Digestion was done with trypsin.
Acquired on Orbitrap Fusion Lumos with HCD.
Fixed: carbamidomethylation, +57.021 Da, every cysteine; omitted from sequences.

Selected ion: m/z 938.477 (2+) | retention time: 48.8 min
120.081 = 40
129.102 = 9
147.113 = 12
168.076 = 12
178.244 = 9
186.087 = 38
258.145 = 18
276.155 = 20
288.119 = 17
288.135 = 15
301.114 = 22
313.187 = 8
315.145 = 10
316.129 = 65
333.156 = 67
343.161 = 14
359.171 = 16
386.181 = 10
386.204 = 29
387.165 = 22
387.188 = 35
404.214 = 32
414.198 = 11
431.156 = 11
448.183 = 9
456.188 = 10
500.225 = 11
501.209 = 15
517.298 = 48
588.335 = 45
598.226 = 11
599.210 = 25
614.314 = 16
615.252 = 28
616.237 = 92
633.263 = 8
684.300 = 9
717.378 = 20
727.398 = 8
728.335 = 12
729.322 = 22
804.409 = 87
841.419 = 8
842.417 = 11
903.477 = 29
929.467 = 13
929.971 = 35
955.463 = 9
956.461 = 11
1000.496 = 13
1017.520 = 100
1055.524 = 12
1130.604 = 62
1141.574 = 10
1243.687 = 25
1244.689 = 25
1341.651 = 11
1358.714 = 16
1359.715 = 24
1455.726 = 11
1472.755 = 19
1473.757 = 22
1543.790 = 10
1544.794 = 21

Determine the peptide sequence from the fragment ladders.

The 2+ precursor ion, m/z 938.477, has neutral mass 1874.939 Da.

y ions in order from the C-terminus, measured from water plus a proton (19.018):
y1 147.113: +128.095 = K
y2 276.155: +129.042 = E
y3 404.214: +128.059 = Q
y4 517.298: +113.084 = L/I
y5 588.335: +71.037 = A
y6 717.378: +129.043 = E
y7 804.409: +87.031 = S
y8 903.477: +99.068 = V
y9 1017.520: +114.043 = N
y10 1130.604: +113.084 = L/I
y11 1243.687: +113.083 = L/I
y12 1358.714: +115.027 = D
y14 1543.790: +185.076 = possibly A + N, or G + Q (order not shown)
Last y ion to MH+: 332.16 = a stretch of undetermined residues

b ions, from the N-terminus, starting at a proton (1.007):
b2 186.087: +185.080 = possibly A + N, or G + Q (order not shown)
b3 333.156: +147.069 = F
b? 633.263: +300.107 = possibly H + Y, or N + W (order not shown)

Combined: [185.080 Da]F[185.076 Da]DLLNVSEALQEK. These steps give only the mass of each gap. L = Leu or Ile.

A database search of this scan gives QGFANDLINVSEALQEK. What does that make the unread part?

185.080: QG, 185.080 by calculation
185.076: AN, 185.080 by calculation
Whole peptide: calculated 1874.937 Da, measured 1874.939.

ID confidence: very strong, 99%
Assigned peaks: 147.113 [y1+] | 276.155 [y2+] | 404.214 [y3+] | 517.298 [y4+] | 588.335 [y5+] | 717.378 [y6+] | 804.409 [y7+] | 903.477 [y8+] | 1017.520 [y9+] | 1130.604 [y10+] | 1243.687 [y11+] | 1358.714 [y12+] | 1543.790 [y14+] | 186.087 [b2+] | 333.156 [b3+] | 633.263 [b6+] | 129.102 [y1-H2O+] | 258.145 [y2-H2O+] | 386.204 [y3-H2O+] | 387.188 [y3-NH3+] | 1000.496 [y9-NH3+] | 168.076 [b2-H2O+] | 315.145 [b3-H2O+] | 316.129 [b3-NH3+] | 386.181 [b4-H2O+] | 387.165 [b4-NH3+] | 500.225 [b5-H2O+] | 501.209 [b5-NH3+] | 615.252 [b6-H2O+] | 616.237 [b6-NH3+] | 728.335 [b7-H2O+] | 729.322 [b7-NH3+] | 841.419 [b8-H2O+] | 955.463 [b9-H2O+] | 1055.524 [b10-NH3+] | 1341.651 [b13-H2O+] | 929.467 [parent-H2O++] | 288.119 [SEA internal] | 301.114 [AND internal] | 313.187 [ALQ internal] | 343.161 [NDL internal] | 414.198 [ANDL internal] | 448.183 [FAND internal] | 120.081 [immonium F] | 1244.689 [y11+ 13C] | 1359.715 [y12+ 13C]